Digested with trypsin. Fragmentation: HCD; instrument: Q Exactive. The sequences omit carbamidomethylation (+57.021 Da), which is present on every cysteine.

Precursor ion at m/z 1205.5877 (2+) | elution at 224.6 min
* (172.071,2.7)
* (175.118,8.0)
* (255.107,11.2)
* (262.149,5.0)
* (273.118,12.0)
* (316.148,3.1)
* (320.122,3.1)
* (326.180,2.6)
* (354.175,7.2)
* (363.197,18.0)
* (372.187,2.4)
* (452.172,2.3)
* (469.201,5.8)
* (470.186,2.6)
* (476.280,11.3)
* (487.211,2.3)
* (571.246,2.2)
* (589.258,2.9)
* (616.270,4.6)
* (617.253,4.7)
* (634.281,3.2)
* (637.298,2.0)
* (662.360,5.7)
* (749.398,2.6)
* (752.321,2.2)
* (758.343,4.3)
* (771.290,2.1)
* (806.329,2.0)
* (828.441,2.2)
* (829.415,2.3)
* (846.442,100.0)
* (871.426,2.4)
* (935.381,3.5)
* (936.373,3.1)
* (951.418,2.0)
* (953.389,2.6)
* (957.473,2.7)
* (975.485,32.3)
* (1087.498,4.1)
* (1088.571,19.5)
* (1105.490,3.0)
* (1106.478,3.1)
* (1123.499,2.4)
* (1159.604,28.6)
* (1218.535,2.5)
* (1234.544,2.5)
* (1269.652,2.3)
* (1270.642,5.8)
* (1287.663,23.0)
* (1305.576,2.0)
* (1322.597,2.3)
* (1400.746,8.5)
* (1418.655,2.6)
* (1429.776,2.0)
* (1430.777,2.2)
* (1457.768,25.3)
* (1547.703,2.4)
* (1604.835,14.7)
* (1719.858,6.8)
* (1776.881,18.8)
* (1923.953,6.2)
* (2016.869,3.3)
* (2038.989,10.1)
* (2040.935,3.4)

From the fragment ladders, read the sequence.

The neutral mass calculated from the precursor m/z 1205.5877 and charge 2+ is 2409.161 Da.

Starting from water plus a proton (19.018), the y series reads from the C-terminus:
y1 175.118: +156.100 = R
y2 262.149: +87.031 = S
y3 363.197: +101.048 = T
y4 476.280: +113.083 = L/I
y5 662.360: +186.080 = W
y7 846.442: +184.082 = a mass that would fit P + S
y8 975.485: +129.043 = E
y9 1088.571: +113.086 = L/I
y10 1159.604: +71.033 = A
y11 1287.663: +128.059 = Q
y12 1400.746: +113.083 = L/I
y13 1457.768: +57.022 = G
y14 1604.835: +147.067 = F
y15 1719.858: +115.023 = D
y16 1776.881: +57.023 = G
y17 1923.953: +147.072 = F
y18 2038.989: +115.036 = D
Remaining mass between the last y ion and MH+: 371.18 = an unread stretch

We read the b series from the N-terminus, starting from a proton (1.007):
b2 172.071: +171.064 = a mass that would fit G + N
b3 273.118: +101.047 = T
b4 372.187: +99.069 = V
b5 487.211: +115.024 = D
b6 634.281: +147.070 = F
b8 806.329: +172.048 = a mass that would fit D + G
b9 953.389: +147.060 = F
b11 1123.499: +170.110 = a mass that would fit A + V, or G + L/I
b13 1322.597: +199.098 = a mass that would fit A + Q

What the steps support is [gap 171.064]TVDFGDFGLQALE[gap 184.082]WLTSR; they leave the rest open. Mass does not tell L from I, so L stands for either.

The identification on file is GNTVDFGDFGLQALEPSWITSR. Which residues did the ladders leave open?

GN weighs 171.064, for the gap of 171.064.
PS weighs 184.085, for the gap of 184.082.
Its calculated mass is 2409.160 Da, and the precursor gives 2409.161.

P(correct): 99%
Peak annotations: 175.118 = y_1+, 262.149 = y_2+, 363.197 = y_3+, 476.280 = y_4+, 662.360 = y_5+, 846.442 = y_7+, 975.485 = y_8+, 1088.571 = y_9+, 1159.604 = y_10+, 1287.663 = y_11+, 1400.746 = y_12+, 1457.768 = y_13+, 1604.835 = y_14+, 1719.858 = y_15+, 1776.881 = y_16+, 1923.953 = y_17+, 2038.989 = y_18+, 172.071 = b_2+, 273.118 = b_3+, 372.187 = b_4+, 487.211 = b_5+, 634.281 = b_6+, 806.329 = b_8+, 953.389 = b_9+, 1123.499 = b_11+, 1322.597 = b_13+, 829.415 = y_7-NH3+, 957.473 = y_8-H2O+, 1269.652 = y_11-H2O+, 1270.642 = y_11-NH3+, 255.107 = b_3-H2O+, 354.175 = b_4-H2O+, 469.201 = b_5-H2O+, 470.186 = b_5-NH3+, 616.270 = b_6-H2O+, 617.253 = b_6-NH3+, 935.381 = b_9-H2O+, 936.373 = b_9-NH3+, 1105.490 = b_11-H2O+, 1106.478 = b_11-NH3+, 1305.576 = b_13-NH3+, 1418.655 = b_14-NH3+, 1547.703 = b_15-NH3+, 316.148 = internal TVD, 320.122 = internal DFG